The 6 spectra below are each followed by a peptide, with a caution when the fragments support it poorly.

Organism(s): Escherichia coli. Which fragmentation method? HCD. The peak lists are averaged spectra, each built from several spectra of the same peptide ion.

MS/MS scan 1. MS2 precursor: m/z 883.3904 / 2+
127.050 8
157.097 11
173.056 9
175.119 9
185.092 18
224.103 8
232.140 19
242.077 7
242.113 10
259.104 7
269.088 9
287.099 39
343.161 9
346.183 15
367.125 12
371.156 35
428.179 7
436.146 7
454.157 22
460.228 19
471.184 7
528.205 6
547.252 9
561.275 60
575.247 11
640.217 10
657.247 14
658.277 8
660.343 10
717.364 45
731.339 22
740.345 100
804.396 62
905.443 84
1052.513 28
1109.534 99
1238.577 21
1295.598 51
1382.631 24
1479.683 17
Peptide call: N[Deamidated]GNPSGEGFTSGVTNNGR
Estimated confidence: high, 90%
Close rivals: NGN[Deamidated]PSGEGFTSGVTNNGR (very low, 10%)
The peaks do not settle the modification site.
Peak labels for the leading candidate:
internal GV 157.097
b2 173.056
y1 175.119
internal PS 185.092
internal PSG-H2O 224.103
y2 232.140
internal PSG 242.113
a3 259.104
b3-H2O 269.088
b3 287.099
y3 346.183
b4-NH3 367.125
internal PSGE 371.156
internal PSGEG 428.179
b5-NH3 454.157
y4 460.228
b5 471.184
b6 528.205
y5 561.275
internal PSGEGF 575.247
b7-NH3 640.217
b7 657.247
y6 660.343
y7 717.364
y15-H2O^2 731.339
y15^2 740.345
y8 804.396
y9 905.443
y10 1052.513
y11 1109.534
y12 1238.577
y13 1295.598
y14 1382.631
y15 1479.683

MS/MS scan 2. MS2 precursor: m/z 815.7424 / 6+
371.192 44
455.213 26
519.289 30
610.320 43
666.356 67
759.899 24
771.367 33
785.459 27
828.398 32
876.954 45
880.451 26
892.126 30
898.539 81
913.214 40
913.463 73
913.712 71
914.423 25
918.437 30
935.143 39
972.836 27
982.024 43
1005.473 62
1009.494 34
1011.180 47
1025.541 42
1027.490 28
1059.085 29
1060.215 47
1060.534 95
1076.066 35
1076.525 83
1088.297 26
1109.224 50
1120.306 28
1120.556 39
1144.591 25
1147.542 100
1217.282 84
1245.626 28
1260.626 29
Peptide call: NVAQEYLN[Deamidated]GHIPGAVFFDIEALSDHTSPLPHMLPRPETFAVAMR
Estimated confidence: moderate, 80%
Close rivals: N[Deamidated]VAQEYLNGHIPGAVFFDIEALSDHTSPLPHMLPRPETFAVAMR (very low, 5%)
The peaks do not settle the modification site.
Peak labels for the leading candidate:
y13^2 759.899
y15^2 876.954
y24^3 892.126
y25^3 935.143
y26^3 972.836
y17^2 982.024
y27^3 1011.180
y18^2 1025.541
y19^2 1076.066
y29^3 1109.224
y20^2 1144.591
y33^3 1217.282
y22^2 1245.626

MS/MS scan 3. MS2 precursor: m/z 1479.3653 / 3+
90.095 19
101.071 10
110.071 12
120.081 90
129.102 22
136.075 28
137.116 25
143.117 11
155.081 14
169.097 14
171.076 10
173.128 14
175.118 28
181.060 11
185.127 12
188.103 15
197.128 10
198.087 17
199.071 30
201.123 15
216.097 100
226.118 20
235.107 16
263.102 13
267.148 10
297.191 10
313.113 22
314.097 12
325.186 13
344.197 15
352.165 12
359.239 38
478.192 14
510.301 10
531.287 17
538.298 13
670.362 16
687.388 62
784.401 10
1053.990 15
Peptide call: NTDFFGLVDGLNFAVQYQGKN[Deamidated]GNPSGEGFTSGVTNN[Deamidated]GRDALR
Estimated confidence: low, 55%
Peak labels:
imm(Q) 101.071
imm(F) 120.081
imm(Y) 136.075
internal VT-CO 173.128
y1 175.118
internal AL 185.127
a2 188.103
b2-H2O 198.087
b2-NH3 199.071
internal VT 201.123
b2 216.097
internal DF-CO 235.107
internal DF 263.102
b3-H2O 313.113
b3-NH3 314.097
y6^2 344.197
internal FFG 352.165
y3 359.239
b4 478.192
y6-NH3 670.362
y6 687.388
y7-H2O 784.401
y21^2 1053.990

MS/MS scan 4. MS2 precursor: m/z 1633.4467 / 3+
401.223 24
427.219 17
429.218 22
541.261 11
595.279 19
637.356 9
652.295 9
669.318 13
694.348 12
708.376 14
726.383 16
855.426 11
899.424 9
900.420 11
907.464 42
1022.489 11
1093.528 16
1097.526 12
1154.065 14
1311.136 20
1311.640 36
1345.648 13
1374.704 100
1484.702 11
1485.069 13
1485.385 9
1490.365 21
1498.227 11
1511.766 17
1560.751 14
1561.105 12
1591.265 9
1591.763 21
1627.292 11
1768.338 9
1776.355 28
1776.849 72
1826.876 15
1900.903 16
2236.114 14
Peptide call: MSPLPTVEN[Deamidated]QFTPTTAWSTSVGSGIGNFYSN[Deamidated]LHPALADNVVYAADR
Estimated confidence: moderate, 70%
Close rivals: MSPLPTVEN[Deamidated]QFTPTTAWSTSVGSGIGN[Deamidated]FYSNLHPALADNVVYAADR (very low, 15%)
The peaks do not settle the modification site.
Peak labels for the leading candidate:
a4 401.223
internal PTVE 427.219
b4 429.218
y5 595.279
internal PLPTVE 637.356
y6 694.348
b7-H2O 708.376
b7 726.383
b8 855.426
y8 907.464
y9 1022.489
y10 1093.528
y25^2 1311.640
y13 1374.704
y14 1511.766
y44^3 1560.751
y44^3 13C 1561.105
y30^2 1591.763
y31^2 1627.292
y34-NH3^2 1768.338
y34^2 1776.849
y17 1826.876
y36^2 1900.903

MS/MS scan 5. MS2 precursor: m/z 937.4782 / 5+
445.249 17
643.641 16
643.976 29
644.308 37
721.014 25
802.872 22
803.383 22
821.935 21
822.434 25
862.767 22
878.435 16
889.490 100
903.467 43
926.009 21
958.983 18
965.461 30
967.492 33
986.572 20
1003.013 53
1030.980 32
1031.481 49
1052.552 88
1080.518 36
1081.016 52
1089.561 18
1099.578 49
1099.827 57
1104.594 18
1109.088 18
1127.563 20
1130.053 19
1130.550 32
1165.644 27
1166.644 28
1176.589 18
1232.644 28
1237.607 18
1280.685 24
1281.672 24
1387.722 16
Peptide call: N[Deamidated]ATPITNKFTN[Deamidated]TSGFAN[Deamidated]KTQDVLLVAQYQFDFGLRPSIAYTK
Estimated confidence: very low, 25%
Close rivals: NATPITN[Deamidated]KFTN[Deamidated]TSGFAN[Deamidated]KTQDVLLVAQYQFDFGLRPSIAYTK (very low, 20%); N[Deamidated]ATPITN[Deamidated]KFTN[Deamidated]TSGFANKTQDVLLVAQYQFDFGLRPSIAYTK (very low, 5%); N[Deamidated]ATPITN[Deamidated]KFTNTSGFAN[Deamidated]KTQDVLLVAQYQFDFGLRPSIAYTK (very low, 5%)
The peaks do not settle the modification site.
Peak labels for the leading candidate:
b12-H2O^2 644.308
y14^2 821.935
y14^2 13C 822.434
y15^2 903.467
y16-NH3^2 958.983
y16^2 967.492
y17^2 1003.013
y18^2 1052.552
b10 1089.561
y19^2 1109.088
y20^2 1165.644
y33^3 1232.644
y34^3 1281.672

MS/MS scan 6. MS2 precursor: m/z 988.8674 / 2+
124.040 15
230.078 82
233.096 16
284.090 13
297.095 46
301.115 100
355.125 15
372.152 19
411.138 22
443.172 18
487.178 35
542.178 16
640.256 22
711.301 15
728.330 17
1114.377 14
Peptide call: NDAADLGAAGGM[Oxidation]GGM[Oxidation]GGMGGMM[Oxidation]
Estimated confidence: low, 50%
Close rivals: NDAADLGAAGGMGGM[Oxidation]GGM[Oxidation]GGMM[Oxidation] (very low, 10%); NDAADLGAAGGM[Oxidation]GGMGGM[Oxidation]GGMM[Oxidation] (very low, 10%); NDAADLGAAGGM[Oxidation]GGM[Oxidation]GGMGGM[Oxidation]M (very low, 10%)
The peaks do not settle the modification site.
Peak labels for the leading candidate:
b2 230.078
y2-CH4SO 233.096
b3-NH3 284.090
y2 297.095
b3 301.115
b4-NH3 355.125
b4 372.152
y4 411.138
b5 487.178
y5 542.178
b7-NH3 640.256
b8-NH3 711.301
b8 728.330
y13-CH4SO 1114.377